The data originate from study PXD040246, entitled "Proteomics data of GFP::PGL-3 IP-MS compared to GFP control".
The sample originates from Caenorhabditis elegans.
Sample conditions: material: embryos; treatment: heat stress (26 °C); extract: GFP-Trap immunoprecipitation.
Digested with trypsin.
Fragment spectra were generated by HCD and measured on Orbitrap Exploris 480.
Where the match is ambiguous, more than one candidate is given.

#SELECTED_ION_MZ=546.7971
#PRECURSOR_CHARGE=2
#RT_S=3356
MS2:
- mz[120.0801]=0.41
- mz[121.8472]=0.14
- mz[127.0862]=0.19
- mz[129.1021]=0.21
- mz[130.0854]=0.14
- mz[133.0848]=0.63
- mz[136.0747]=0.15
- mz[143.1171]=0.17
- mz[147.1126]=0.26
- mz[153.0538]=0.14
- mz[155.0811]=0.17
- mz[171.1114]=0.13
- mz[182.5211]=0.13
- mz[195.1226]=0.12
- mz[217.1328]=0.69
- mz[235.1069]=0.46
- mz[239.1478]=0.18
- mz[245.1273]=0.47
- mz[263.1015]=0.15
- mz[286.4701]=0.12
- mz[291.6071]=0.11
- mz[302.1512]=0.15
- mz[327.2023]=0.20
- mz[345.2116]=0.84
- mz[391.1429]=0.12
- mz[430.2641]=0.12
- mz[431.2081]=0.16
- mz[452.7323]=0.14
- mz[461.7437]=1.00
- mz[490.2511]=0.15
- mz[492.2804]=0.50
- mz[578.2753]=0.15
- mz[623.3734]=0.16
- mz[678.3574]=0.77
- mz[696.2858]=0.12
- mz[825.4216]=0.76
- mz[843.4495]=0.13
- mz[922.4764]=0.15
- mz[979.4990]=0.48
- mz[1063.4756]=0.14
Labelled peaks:
m/z 461.74: y7²⁺
m/z 345.21: y3
m/z 678.36: y5
m/z 825.42: y6
m/z 217.13: int(PF-CO)
m/z 492.28: y4
m/z 979.50: y8
m/z 245.13: int(PF)
m/z 120.08: immonium F
m/z 147.11: y1
m/z 129.10: y1-H2O
m/z 327.20: y3-H2O
m/z 127.09: int(GP-CO)
m/z 143.12: a2
m/z 155.08: int(GP)
m/z 431.21: int(PFW)
m/z 922.48: y7
m/z 302.15: int(GPF)
m/z 490.25: y8²⁺
m/z 578.28: int(PFWF)
m/z 130.09: y1-NH3
m/z 452.73: y7-H2O²⁺
m/z 171.11: b2
Proposed peptides:
1. LGPFWFPTK (firm, 99%)
Modifications: none | Elemental formula: C57H77N11O11 | Theoretical neutral mass: 1091.5804 Da | Precursor error: -0.7 ppm | Share of listed intensity explained: 73% | Backbone bonds with an ion: 7 of 8 | Protein: INTegrator complex Subunit homolog (ints-8, H2KML7) | Residues: 509-517 | Precursor neutral mass: 1091.580 Da